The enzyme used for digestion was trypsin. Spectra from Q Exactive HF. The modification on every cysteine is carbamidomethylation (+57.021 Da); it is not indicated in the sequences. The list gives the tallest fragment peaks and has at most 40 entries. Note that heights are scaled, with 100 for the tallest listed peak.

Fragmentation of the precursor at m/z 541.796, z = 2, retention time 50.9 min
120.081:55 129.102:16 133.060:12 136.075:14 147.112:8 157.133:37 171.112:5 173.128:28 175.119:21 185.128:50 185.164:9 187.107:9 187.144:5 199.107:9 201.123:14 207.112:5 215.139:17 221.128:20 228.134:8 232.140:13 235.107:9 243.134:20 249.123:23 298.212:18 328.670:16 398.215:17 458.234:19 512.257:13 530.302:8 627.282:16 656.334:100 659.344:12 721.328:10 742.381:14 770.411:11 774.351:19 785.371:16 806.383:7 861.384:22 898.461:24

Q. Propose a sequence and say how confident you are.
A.
1. AILEPTPEGR (99%)

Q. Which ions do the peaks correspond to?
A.
175.12	y1
232.14	y2
458.23	y4
656.33	y6
328.67	y6^2+
785.37	y7
898.46	y8
185.13	b2
298.21	b3
157.13	a2
171.11	internal PT-CO
199.11	internal PT
215.14	internal LE-CO
243.13	internal LE

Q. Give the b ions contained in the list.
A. b2 and b3.

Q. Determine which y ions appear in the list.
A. y1, y2, y4, y6, y7 and y8.

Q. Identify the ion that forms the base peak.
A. m/z 656.334 = y6; the last 6 residues (PTPEGR), charge 1+.